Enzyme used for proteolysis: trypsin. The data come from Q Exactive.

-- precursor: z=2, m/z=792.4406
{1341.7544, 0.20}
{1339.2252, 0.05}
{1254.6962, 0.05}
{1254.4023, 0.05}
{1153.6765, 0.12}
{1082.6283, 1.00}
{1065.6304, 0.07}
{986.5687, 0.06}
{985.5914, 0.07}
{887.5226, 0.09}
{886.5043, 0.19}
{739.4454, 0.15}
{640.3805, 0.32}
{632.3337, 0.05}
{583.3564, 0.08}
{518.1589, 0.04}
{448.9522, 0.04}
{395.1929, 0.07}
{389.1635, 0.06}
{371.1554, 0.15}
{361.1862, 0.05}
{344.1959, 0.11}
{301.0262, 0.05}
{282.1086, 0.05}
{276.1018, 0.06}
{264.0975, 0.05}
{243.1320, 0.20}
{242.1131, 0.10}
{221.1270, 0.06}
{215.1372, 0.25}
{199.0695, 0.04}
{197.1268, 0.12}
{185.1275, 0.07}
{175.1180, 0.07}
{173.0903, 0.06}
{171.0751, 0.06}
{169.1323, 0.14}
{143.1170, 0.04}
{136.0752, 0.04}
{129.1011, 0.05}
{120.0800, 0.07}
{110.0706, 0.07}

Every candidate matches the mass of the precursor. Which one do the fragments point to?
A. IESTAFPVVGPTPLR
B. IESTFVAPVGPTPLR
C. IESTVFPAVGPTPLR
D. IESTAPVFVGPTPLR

D. Matches among the b and y ions: 9 for A, 8 for B, 8 for C and 11 for D.

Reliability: confident, 99%
Assigned peaks:
120.0800,imm. F
169.1323,internal PV-CO
173.0903,internal TA
175.1180,y1
197.1268,internal PV
215.1372,a2
243.1320,b2
344.1959,internal PVF
389.1635,internal ESTA
583.3564,y5
640.3805,y6
739.4454,y7
886.5043,y8
985.5914,y9
1065.6304,y10-NH3
1082.6283,y10
1153.6765,y11
1254.6962,y12
1341.7544,y13